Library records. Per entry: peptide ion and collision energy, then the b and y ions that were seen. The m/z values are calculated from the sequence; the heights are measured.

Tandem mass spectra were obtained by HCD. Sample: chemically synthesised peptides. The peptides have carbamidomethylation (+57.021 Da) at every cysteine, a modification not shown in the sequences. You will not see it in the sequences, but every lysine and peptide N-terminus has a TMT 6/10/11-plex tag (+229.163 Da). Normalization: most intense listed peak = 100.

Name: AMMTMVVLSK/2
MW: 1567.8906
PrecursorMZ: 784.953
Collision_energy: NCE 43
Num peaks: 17
301.207 100 b1
376.276 42 y1
432.248 86 b2
463.308 59 y2
563.288 59 b3
576.392 48 y3
664.336 84 b4
675.460 36 y4
774.529 15 y5
795.376 85 b5
894.445 58 b6
905.569 9 y6
993.513 29 b7
1006.617 7 y7
1106.597 9 b8
1137.657 5 y8
1193.629 2 b9

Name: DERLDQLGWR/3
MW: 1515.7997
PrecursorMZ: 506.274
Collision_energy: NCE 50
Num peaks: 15
175.119 100 y1
315.674 22 b3²⁺
345.197 90 b1
361.198 8 y2
418.220 44 y3
429.730 91 b5²⁺
474.240 39 b2
493.759 15 b6²⁺
531.304 25 y4
586.812 4 y9²⁺
630.341 5 b3
659.362 27 y5
774.389 15 y6
858.452 5 b5
887.473 8 y7

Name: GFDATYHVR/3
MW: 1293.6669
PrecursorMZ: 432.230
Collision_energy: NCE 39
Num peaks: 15
175.119 29 y1
206.127 20 y3²⁺
274.187 26 y2
287.192 14 b1
287.658 6 y4²⁺
338.182 2 y5²⁺
411.246 42 y3
434.260 23 b2
549.287 100 b3
574.310 28 y4
620.324 24 b4
675.357 10 y5
721.372 7 b5
746.394 3 y6
861.421 1 y7